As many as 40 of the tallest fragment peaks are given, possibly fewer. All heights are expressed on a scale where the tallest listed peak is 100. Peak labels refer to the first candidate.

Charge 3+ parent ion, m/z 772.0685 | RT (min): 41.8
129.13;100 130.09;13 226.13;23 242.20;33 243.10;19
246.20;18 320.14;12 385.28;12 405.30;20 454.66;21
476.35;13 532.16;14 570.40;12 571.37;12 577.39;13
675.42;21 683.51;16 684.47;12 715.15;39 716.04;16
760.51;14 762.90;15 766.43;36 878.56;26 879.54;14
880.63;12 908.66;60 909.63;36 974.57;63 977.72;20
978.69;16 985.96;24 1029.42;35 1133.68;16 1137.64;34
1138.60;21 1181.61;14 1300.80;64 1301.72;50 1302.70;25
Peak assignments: 385.28 (y3 +LPR) | 570.40 (y5 +GQ) | 683.51 (y6 +L) | 908.66 (y8 +PQ) | 1133.68 (y10 +PQ) | 985.96 (y17(2+)) | 1029.42 (y18(2+) +S) | 1181.61 (b10) | 766.43 (precursor-18(3+)) | 909.63 (y8 13C)
Matches:
* QESPPRQEQTPQPQLGQLPR	0.90
PTMs: none
Calculated monoisotopic mass: 2313.1826 Da
Precursor mass error: +0.5 ppm
Bond coverage: 7 of 19
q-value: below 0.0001
From protein: KH domain protein (TGME49_280370, S8GMW2)
Location: 102-121
Measured neutral mass: 2313.184 Da

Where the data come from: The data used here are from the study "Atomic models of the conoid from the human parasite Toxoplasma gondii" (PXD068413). The specimen is from Toxoplasma gondii. The peptides result from digestion with trypsin. The instrument used was Orbitrap Eclipse. MS2 resolution: low (0.5 m/z tolerance).